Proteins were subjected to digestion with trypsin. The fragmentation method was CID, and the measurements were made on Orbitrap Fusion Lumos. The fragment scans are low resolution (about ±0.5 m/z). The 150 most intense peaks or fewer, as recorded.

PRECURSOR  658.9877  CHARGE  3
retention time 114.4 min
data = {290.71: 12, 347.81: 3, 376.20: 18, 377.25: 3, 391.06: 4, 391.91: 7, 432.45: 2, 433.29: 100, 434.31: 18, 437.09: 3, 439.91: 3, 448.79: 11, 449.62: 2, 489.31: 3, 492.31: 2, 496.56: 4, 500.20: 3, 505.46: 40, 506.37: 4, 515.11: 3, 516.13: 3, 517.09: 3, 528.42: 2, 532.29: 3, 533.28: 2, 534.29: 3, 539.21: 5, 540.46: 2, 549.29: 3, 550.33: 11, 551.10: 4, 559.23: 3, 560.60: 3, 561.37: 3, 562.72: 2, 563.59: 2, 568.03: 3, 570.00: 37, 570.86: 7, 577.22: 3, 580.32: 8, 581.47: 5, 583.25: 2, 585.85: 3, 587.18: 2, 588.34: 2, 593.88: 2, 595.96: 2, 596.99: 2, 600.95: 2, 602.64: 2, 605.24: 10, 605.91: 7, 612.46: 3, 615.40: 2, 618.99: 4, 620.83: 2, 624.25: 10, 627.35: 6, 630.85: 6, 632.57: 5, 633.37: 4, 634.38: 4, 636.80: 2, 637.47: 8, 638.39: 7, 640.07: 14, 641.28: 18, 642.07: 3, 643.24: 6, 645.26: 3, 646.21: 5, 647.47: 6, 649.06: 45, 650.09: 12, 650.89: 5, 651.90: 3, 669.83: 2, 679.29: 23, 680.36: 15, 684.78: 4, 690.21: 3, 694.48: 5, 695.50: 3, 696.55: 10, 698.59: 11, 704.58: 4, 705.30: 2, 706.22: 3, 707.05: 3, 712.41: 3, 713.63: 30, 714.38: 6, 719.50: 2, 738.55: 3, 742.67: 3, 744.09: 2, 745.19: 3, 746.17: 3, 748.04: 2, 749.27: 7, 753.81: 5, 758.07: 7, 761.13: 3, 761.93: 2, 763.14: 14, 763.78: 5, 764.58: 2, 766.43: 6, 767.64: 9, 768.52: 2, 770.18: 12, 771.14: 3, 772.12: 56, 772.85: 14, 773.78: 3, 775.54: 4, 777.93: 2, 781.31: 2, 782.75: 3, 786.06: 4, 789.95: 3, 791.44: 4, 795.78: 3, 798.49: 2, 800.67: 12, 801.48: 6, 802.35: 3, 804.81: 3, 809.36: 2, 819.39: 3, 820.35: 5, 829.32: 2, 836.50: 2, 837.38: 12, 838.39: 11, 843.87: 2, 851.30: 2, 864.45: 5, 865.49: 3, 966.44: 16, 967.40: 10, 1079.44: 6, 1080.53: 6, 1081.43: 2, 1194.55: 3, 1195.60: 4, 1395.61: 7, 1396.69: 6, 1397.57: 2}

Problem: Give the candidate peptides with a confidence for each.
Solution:
1) SSDFLESAELDSGGFGK[TMT6plex] (0.99)

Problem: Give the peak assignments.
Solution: 433.29: y2, 772.12: b15^2, 649.06: y11^2, 505.46: y8^2, 570.00: y9^2, 713.63: y12^2, 679.29: b6, 376.20: y1, 434.31: y2 M+1, 641.28: b12^2, 966.44: b9, 640.07: y11-H2O^2, 770.18: y13^2, 290.71: y3^2, 837.38: b8, 800.67: b16^2, 448.79: y7^2, 550.33: b5, 698.59: b14^2, 605.24: y10^2, 967.40: b9 M+1, 637.47: y4, 580.32: y3, 1395.61: b14, 766.43: b7, 1396.69: b14 M+1, 1079.44: b10, 694.48: y5, 437.09: b4, 1194.55: b11, 695.50: y5 M+1, 377.25: y1 M+1

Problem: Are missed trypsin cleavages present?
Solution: No, none.

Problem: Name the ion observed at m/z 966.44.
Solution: That's b9 at m/z 966.44, in other words the first 9 residues (SSDFLESAE), charge 1+.

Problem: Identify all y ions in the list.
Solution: y1, y2, y3, y4, y5, y7, y8, y9, y10, y11, y12 and y13.

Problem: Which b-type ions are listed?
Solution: b4, b5, b6, b7, b8, b9, b10, b11, b12, b14, b15 and b16.